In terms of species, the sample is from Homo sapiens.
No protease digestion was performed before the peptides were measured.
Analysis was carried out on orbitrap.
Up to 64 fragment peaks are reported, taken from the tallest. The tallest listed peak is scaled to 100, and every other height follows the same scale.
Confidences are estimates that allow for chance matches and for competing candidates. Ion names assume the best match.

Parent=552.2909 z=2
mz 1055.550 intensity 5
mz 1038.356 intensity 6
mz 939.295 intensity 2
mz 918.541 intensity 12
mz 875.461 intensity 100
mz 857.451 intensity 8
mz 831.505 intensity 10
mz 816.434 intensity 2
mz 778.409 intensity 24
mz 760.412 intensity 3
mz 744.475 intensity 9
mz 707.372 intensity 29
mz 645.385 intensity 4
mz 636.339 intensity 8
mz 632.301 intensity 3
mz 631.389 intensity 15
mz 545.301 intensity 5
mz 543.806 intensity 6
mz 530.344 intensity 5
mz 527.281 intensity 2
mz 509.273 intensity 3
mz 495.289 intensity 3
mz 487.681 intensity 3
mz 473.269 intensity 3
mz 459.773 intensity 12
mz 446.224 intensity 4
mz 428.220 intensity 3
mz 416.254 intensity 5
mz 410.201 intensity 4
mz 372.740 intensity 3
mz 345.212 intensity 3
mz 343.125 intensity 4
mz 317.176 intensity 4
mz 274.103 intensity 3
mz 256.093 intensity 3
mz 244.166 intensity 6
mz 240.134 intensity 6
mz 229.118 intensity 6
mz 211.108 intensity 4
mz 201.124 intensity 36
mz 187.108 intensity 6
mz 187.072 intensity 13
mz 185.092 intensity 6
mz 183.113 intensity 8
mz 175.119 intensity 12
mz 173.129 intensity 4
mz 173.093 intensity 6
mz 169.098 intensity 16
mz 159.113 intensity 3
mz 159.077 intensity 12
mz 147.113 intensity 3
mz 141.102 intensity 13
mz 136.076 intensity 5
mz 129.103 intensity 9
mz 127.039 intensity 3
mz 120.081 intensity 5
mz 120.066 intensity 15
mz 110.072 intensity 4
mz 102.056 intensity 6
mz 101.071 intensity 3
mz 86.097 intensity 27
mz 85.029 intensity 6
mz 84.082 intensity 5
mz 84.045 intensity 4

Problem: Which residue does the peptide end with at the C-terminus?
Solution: Lysine, symbol K.

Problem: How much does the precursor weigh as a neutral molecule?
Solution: 1102.567 Da, the result of (m/z minus 1.00728) times 2.

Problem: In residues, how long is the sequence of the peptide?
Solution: Length: 10 residues.

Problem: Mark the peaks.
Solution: 147.113 -> y1 +K | 244.166 -> y2 +P | 345.212 -> y3 +T | 473.269 -> y4 +Q | 636.339 -> y5 +Y | 707.372 -> y6 +A | 778.409 -> y7 +A | 875.461 -> y8 +P | 229.118 -> b2 +EV | 129.103 -> y1-H2O | 857.451 -> y8-H2O | 211.108 -> b2-H2O | 102.056 -> a1 | 201.124 -> a2 | 141.102 -> PA-CO internal | 169.098 -> PA internal | 240.134 -> PAA internal | 632.301 -> PAAYQT internal | 84.045 -> imm. E-H2O | 84.082 -> imm. K-NH3 | 101.071 -> imm. Q | 136.076 -> imm. Y

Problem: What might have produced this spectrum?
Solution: EVPAAYQTPK (almost certain)
Likely interfering peptide: DASSLTNLKR [z=2] - 175.119 -> y1 | 187.072 -> b2 | 274.103 -> b3 | 530.344 -> y4 | 631.389 -> y5 | 744.475 -> y6 | 831.505 -> y7 | 918.541 -> y8